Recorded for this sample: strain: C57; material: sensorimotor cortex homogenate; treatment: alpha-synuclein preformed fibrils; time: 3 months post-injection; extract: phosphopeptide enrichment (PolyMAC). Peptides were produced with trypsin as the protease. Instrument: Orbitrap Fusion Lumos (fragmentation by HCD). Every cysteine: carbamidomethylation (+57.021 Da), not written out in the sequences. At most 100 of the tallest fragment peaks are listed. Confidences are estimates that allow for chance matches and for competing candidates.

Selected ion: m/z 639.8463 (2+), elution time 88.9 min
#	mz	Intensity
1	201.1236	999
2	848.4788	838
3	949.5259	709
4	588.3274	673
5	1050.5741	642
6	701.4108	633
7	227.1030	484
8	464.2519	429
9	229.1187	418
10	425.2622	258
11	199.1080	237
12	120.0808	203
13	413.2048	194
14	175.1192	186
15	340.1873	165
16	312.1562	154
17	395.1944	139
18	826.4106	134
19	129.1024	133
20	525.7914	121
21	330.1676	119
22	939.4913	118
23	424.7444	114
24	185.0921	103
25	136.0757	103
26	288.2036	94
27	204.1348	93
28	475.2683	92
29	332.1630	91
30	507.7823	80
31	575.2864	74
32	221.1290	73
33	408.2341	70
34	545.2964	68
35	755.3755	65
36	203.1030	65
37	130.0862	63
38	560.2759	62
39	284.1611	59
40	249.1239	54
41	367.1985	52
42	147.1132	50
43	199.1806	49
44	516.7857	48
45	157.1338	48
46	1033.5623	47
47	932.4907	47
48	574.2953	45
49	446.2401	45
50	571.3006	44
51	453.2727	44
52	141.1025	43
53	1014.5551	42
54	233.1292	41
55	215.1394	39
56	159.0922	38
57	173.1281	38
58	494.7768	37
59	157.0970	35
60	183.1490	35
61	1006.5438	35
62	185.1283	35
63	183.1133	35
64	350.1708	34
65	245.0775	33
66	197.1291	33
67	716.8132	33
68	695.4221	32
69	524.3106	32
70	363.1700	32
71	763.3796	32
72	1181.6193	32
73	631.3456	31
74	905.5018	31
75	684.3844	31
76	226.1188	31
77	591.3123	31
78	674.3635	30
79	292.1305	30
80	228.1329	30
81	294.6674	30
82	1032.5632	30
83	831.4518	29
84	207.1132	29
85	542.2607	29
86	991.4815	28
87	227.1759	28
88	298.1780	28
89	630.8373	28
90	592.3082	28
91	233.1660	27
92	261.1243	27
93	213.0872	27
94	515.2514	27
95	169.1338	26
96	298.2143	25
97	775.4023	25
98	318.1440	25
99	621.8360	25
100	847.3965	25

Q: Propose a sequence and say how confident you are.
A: DLTTFLYHLR
Probability: 0.99

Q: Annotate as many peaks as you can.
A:
imm(F): 120.0808
imm(Y): 136.0757
y1+: 175.1192
TT-H2O internal: 185.0921
LT-H2O internal: 197.1291
a2+: 201.1236
TT internal: 203.1030
LT internal: 215.1394
TF-CO internal: 221.1290
b2+: 229.1187
TF internal: 249.1239
y2+: 288.2036
b3-H2O+: 312.1562
b3+: 330.1676
TTF-H2O internal: 332.1630
TTF internal: 350.1708
y3-NH3+: 408.2341
b4-H2O+: 413.2048
y6++: 424.7444
y3+: 425.2622
y7++: 475.2683
y8-H2O++: 516.7857
y8++: 525.7914
b5-H2O+: 560.2759
y4-NH3+: 571.3006
y4+: 588.3274
prec-H2O++: 630.8373
y5-NH3+: 684.3844
y5+: 701.4108
y6-NH3+: 831.4518
y6+: 848.4788
y7+: 949.5259
b8+: 991.4815
y8-H2O+: 1032.5632
y8+: 1050.5741